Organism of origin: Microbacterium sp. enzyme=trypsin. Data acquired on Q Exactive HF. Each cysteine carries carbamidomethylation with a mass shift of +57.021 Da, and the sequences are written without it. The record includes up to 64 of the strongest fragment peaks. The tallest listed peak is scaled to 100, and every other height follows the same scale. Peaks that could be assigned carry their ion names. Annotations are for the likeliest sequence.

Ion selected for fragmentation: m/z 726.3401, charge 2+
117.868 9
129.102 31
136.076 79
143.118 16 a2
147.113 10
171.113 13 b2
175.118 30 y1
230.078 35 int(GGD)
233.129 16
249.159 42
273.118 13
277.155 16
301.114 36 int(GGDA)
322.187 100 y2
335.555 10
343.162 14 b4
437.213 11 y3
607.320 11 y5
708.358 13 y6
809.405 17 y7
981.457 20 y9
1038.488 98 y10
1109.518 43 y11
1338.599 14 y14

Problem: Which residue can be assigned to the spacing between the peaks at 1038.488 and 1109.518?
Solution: The gap equals 71.030 and corresponds to alanine (A), which has a residue mass of 71.037.

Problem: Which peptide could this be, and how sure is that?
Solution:
1) LGGDAGGDTTGLDFR 99%

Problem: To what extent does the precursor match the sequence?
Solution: By calculation the m/z is 726.3417, which means an error of -2.2 ppm.